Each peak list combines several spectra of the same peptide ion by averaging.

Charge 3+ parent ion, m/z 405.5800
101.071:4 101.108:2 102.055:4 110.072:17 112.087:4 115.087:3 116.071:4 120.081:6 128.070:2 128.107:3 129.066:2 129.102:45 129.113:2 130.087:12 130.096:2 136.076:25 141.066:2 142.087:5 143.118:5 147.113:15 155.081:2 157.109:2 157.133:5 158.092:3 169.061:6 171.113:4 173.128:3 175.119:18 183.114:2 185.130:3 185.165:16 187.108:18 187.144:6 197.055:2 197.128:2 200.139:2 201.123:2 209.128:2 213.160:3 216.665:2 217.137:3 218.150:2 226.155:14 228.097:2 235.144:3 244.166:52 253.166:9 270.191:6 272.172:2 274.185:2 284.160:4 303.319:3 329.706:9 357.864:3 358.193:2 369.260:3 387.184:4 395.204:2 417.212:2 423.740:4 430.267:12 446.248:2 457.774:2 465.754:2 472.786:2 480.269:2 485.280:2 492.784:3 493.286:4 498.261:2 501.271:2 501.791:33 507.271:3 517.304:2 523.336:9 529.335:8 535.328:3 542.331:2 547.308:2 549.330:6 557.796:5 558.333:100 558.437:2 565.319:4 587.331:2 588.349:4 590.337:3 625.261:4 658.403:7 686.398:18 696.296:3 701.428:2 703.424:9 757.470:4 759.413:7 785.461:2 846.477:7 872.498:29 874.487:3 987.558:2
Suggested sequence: VLRPGYVK[Carboxymethyl]PK [very high, 99%]
PTMs: carboxymethylation on K8
What each peak is:
| m/z | ion |
|---|---|
| 147.113 | y1 +K |
| 244.166 | y2 +P |
| 430.267 | y3 +K[Carboxymethyl] |
| 529.335 | y4 +V |
| 846.477 | y7 +PGY |
| 423.740 | y7++ |
| 501.791 | y8++ +R |
| 558.333 | y9++ +L |
| 213.160 | b2 +VL |
| 369.260 | b3 +R |
| 523.336 | b5 +PG |
| 686.398 | b6 +Y |
| 785.461 | b7 +V |
| 129.102 | y1-H2O |
| 130.087 | y1-NH3 |
| 226.155 | y2-H2O |
| 253.166 | b5-H2O++ |
| 185.165 | a2 |
| 658.403 | a6 |
| 757.470 | a7 |
| 155.081 | PG internal |
| 270.191 | LR internal |
| 284.160 | K[Carboxymethyl]P internal |
| 417.212 | PGYV internal |
| 101.108 | imm. K |
| 112.087 | imm. R-NH3 |
| 129.113 | imm. R |
| 136.076 | imm. Y |

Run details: The analysed material came from Escherichia coli. Ions fragmented via HCD.